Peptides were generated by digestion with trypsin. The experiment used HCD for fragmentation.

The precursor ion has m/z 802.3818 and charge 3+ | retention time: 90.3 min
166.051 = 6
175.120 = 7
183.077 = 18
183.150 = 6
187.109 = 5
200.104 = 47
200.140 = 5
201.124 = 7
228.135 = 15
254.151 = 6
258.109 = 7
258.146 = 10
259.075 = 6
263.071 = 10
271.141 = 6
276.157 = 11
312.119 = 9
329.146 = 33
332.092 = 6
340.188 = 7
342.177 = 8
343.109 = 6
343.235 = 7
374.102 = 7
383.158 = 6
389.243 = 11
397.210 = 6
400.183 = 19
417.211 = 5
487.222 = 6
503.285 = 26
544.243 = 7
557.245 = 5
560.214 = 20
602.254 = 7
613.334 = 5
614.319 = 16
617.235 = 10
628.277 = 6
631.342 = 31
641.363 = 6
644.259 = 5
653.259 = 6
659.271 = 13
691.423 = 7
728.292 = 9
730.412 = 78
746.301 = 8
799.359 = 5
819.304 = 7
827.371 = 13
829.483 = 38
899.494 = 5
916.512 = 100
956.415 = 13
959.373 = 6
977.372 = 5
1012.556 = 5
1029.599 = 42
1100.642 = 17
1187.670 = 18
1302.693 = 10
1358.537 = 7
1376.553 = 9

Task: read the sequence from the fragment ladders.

In neutral form, the 3+ precursor at m/z 802.3818 has a mass of 2404.124 Da.

With water plus a proton (19.018) as the starting point, the y ladder from the C-terminus reads:
y2 276.157: +257.139 = perhaps E + K, or R + T (order unknown)
y3 389.243: +113.086 = L/I
y4 503.285: +114.042 = N
y5 631.342: +128.057 = Q
y6 730.412: +99.070 = V
y7 829.483: +99.071 = V
y8 916.512: +87.029 = S
y9 1029.599: +113.087 = L/I
y10 1100.642: +71.043 = A
y11 1187.670: +87.028 = S
y12 1302.693: +115.023 = D
MH+ - last y ion: 1102.44 = a gap (residues unknown)

From the N-terminus, the b series, with one proton (1.007) as its origin:
b2 200.104: +199.097 = perhaps A + Q (order unknown)
b3 329.146: +129.042 = E
b4 400.183: +71.037 = A
b5 560.214: +160.031 = C(+57.02)
b6 617.235: +57.021 = G
b8 827.371: +210.136 = perhaps L/I + P (order unknown)
b9 956.415: +129.044 = E
b 1376.553: +420.138 = a gap (residues unknown)

Given the precursor mass, the b ion at 956.415 and the y ion at 1302.693 break bonds that are 147.03 apart: M(+15.99)

Combined: [gap 199.097]EAC(+57.02)G[gap 210.136]EM(+15.99)DSALSVVQNL[gap 257.139]. These steps give only the mass of each gap. L stands for leucine or isoleucine, which have the same mass.

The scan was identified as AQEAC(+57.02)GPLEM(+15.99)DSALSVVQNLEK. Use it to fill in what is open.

Gap 199.097 -> AQ (199.096)
Gap 210.136 -> PL (210.137)
Gap 257.139 -> EK (257.138)
Peptide mass: 2404.125 Da (calculated).

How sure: 99%
Peak labels: y2 (276.157), y3 (389.243), y4 (503.285), y5 (631.342), y6 (730.412), y7 (829.483), y8 (916.512), y9 (1029.599), y10 (1100.642), y11 (1187.670), y12 (1302.693), b2 (200.104), b3 (329.146), b4 (400.183), b5 (560.214), b6 (617.235), b8 (827.371), b9 (956.415), b13 (1376.553), y2-H2O (258.146), y5-H2O (613.334), y5-NH3 (614.319), y8-NH3 (899.494), b2-NH3 (183.077), b3-NH3 (312.119), b4-NH3 (383.158), b13-H2O (1358.537), internal SV (187.109), internal VQ-CO (200.140), internal LS (201.124), internal VQ (228.135), internal QE (258.109), internal M(+15.99)D (263.071), internal PLE (340.188), internal VQN (342.177), internal GPLE (397.210), internal PLEM(+15.99) (487.222), internal PLEM(+15.99)D (602.254)